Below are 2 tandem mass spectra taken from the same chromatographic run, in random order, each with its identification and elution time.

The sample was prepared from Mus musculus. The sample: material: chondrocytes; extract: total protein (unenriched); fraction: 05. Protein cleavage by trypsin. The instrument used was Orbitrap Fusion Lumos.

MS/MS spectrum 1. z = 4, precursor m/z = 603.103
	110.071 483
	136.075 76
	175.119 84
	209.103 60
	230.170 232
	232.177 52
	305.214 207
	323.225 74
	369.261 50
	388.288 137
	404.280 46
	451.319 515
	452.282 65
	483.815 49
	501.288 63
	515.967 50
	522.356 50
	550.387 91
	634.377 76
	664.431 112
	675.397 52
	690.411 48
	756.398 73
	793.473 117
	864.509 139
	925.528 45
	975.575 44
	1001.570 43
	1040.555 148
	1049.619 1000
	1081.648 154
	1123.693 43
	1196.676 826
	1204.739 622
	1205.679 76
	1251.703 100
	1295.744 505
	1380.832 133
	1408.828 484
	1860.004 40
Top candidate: [TMTpro]-K[TMTpro]TQN[Deamidated]DVLHAENVK[TMTpro] (secure)
Peak assignments:
| m/z | ion |
|---|---|
| 451.32 | y1 |
| 550.39 | y2 |
| 664.43 | y3 |
| 793.47 | y4 |
| 864.51 | y5 |
| 1001.57 | y6 |
| 501.29 | y6^2 |
| 369.26 | b1^2 |
| 483.82 | b3^2 |
| 1081.65 | b4 |
| 1196.68 | b5 |
| 1295.74 | b6 |
| 1408.83 | b7 |
| 515.97 | b8^3 |
| 1860.00 | b11 |
| 1380.83 | a7 |
| 209.10 | int. HA |
| 110.07 | Imm-H |
| 305.21 | tag ion |
Recorded at 57.5 min

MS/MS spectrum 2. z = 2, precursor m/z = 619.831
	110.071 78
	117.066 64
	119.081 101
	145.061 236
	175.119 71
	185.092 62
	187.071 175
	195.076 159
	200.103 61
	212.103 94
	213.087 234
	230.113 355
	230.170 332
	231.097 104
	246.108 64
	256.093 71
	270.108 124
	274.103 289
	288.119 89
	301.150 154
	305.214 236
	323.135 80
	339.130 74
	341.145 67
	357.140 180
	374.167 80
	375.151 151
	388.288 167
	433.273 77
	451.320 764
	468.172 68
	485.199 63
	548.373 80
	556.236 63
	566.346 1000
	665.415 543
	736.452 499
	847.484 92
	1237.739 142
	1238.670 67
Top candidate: SGETQAVDK[TMTpro] (secure)
Peak assignments:
| m/z | ion |
|---|---|
| 451.32 | y1 |
| 566.35 | y2 |
| 665.42 | y3 |
| 736.45 | y4 |
| 145.06 | b2 |
| 274.10 | b3 |
| 375.15 | b4 |
| 847.48 | y5-NH3 |
| 256.09 | b3-H2O |
| 357.14 | b4-H2O |
| 485.20 | b5-H2O |
| 556.24 | b6-H2O |
| 117.07 | a2 |
| 246.11 | a3 |
| 187.07 | int. GE |
| 200.10 | int. QA |
| 212.10 | int. TQ-H2O |
| 213.09 | int. ET-H2O |
| 230.11 | int. TQ |
| 231.10 | int. ET |
| 270.11 | int. GET-H2O |
| 288.12 | int. GET |
| 301.15 | int. TQA |
| 305.21 | tag ion |
Recorded at 30.5 min